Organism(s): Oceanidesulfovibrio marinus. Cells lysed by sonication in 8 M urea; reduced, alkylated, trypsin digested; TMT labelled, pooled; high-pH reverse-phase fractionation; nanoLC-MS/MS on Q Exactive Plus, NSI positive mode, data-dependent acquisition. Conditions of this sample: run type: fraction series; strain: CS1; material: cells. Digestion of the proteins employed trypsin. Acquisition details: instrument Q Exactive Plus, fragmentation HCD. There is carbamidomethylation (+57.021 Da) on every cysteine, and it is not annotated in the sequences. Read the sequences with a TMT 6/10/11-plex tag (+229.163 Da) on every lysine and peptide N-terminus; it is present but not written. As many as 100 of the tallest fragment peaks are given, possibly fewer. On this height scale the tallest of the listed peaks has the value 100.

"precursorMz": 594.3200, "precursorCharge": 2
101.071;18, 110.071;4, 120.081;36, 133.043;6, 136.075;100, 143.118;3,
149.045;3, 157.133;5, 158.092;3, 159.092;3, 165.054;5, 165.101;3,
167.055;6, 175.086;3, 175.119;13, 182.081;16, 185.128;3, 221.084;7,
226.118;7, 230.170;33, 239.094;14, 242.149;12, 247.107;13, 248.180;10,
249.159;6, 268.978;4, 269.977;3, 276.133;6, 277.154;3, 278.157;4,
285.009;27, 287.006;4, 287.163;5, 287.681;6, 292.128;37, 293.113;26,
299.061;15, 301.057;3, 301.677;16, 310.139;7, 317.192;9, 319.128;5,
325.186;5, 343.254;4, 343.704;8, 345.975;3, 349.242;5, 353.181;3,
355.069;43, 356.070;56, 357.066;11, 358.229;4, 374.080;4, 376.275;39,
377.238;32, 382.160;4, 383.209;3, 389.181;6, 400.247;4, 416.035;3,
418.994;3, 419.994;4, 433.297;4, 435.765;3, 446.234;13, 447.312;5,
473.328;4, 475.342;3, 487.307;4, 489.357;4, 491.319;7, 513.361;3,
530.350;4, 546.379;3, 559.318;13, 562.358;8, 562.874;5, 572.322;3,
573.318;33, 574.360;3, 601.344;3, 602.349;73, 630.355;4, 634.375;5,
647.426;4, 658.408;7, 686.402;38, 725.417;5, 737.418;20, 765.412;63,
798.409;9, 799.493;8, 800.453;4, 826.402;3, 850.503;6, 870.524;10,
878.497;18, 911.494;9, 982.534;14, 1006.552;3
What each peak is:
182.081: y1+ +Y
310.139: y2+ +Q
377.238: b1+ +F
602.349: b3+ +PQ
765.412: b4+ +Y
878.497: b5+ +L
1006.552: b6+ +Q
292.128: y2-H2O+
293.113: y2-NH3+
349.242: a1+
737.418: a4+
850.503: a5+
389.181: PQY internal
101.071: imm(Q)
120.081: imm(F)
136.075: imm(Y)
230.170: whole tag
Rank 1: FPQYLQY
Match confidence: 95%
Calculated monoisotopic mass: 1186.6226 Da; Mass error: +2.4 ppm; Share of listed intensity explained: 42%; Bonds covered: 5 of 6; Protein match: Alpha-S2-casein (CSN1S2, P02663); Location: 107-113; Measured neutral mass: 1186.625 Da; Termini: one end was not made by the enzyme; Residues whose order the peaks leave open: P2-Q3